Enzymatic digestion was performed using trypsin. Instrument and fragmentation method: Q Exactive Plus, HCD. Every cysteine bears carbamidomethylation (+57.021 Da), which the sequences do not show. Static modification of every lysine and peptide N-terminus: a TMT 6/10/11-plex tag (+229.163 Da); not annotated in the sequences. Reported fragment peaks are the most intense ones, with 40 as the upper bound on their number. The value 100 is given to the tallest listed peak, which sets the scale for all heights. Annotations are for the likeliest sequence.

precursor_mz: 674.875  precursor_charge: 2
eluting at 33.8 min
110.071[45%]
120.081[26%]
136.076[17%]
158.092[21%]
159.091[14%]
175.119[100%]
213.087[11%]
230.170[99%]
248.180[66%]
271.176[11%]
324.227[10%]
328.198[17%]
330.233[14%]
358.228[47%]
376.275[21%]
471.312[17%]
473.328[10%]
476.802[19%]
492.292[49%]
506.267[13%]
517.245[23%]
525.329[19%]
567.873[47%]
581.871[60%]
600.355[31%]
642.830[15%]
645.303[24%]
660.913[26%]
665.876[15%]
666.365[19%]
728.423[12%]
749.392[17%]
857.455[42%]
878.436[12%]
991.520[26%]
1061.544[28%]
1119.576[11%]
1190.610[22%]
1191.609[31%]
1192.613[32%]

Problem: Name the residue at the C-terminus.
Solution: Arginine, symbol R.

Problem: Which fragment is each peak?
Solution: 175.119 y1, 492.292 y4, 749.392 y6, 878.436 y7, 991.520 y8, 358.228 b1, 471.312 b2, 600.355 b3, 857.455 b5, 1061.544 b7, 158.092 y1-NH3, 271.176 y2-NH3, 328.198 y3-NH3, 330.233 a1, 666.365 parent-NH3++, 120.081 imm. F, 230.170 cleaved tag

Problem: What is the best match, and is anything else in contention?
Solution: QLEQEFGIR
Conf.: 0.99

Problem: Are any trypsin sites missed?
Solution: None present.

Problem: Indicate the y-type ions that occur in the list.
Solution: y1, y4, y6, y7 and y8.